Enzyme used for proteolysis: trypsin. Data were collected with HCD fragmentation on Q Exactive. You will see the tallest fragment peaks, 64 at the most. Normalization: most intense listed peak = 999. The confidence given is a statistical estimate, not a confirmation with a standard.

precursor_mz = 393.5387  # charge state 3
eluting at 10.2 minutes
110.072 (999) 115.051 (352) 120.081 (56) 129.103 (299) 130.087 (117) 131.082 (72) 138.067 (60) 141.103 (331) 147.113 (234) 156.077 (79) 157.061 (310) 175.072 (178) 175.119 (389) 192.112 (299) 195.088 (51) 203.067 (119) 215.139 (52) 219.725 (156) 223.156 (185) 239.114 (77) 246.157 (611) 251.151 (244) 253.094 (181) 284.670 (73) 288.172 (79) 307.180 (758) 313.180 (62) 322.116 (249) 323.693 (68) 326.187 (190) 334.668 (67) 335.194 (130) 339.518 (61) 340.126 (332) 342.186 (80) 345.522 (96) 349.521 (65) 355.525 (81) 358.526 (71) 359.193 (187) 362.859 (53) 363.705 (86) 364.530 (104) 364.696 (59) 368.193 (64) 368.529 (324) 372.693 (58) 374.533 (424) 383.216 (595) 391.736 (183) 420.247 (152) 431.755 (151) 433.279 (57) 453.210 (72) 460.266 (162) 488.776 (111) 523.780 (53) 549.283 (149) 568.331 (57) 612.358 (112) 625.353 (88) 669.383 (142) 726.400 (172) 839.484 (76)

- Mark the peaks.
  175.119: y1 +R, 246.157: y2 +A, 383.216: y3 +H, 192.112: y3(2+), 625.353: y4 +K(gg), 313.180: y4(2+), 726.400: y5 +T, 363.705: y5(2+), 839.484: y6 +L, 420.247: y6(2+), 488.776: y7(2+) +H, 326.187: y7(3+), 364.530: y8(3+) +D, 203.067: b2 +SD, 340.126: b3 +H, 453.210: b4 +L, 322.116: b3-H2O, 175.072: a2, 110.072: Imm-H

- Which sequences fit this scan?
  SDHLTK(gg)HAR (prob. 0.99)